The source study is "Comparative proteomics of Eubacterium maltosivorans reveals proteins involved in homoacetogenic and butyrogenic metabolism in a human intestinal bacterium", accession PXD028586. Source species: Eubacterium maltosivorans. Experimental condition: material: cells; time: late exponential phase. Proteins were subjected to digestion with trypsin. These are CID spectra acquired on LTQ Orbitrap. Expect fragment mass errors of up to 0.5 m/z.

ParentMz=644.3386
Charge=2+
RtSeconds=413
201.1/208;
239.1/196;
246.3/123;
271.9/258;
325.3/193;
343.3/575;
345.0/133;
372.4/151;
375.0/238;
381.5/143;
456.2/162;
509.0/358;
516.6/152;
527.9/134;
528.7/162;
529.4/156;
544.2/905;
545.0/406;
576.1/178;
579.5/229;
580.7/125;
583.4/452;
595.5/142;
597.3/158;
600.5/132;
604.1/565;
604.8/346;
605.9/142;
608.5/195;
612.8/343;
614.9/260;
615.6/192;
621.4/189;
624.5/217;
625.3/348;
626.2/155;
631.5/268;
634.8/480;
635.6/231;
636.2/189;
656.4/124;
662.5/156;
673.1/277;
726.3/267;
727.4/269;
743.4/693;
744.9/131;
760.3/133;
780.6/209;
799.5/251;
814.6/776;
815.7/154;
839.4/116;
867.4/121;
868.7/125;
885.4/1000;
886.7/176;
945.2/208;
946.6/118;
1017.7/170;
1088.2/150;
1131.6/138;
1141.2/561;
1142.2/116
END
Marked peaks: y2 at 246.3, y3 at 343.3, y7 at 743.4, y7^2+ at 372.4, y8 at 814.6, y9 at 885.4, y10^2+ at 509.0, y11^2+ at 544.2, b2 at 201.1, b3 at 271.9, b7 at 673.1, b8 at 760.3, b10 at 945.2, b12 at 1141.2, y6-18 at 597.3, y7-17 at 726.3, y9-18 at 867.4, b5-18 at 456.2, a4 at 375.0, y8 iso1 at 815.7, b12 iso1 at 1142.2
Best hit: AEAMAAQSGKPVK
Estimated probability: 99%
Other possibilities: none found
Elemental formula: C54H94N16O18S; Monoisotopic mass: 1286.6653 Da; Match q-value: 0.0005; Organism: Eubacterium maltosivorans; Observed mass: 1286.663 Da; Stretches of unproven order: A1-E2, G9-K10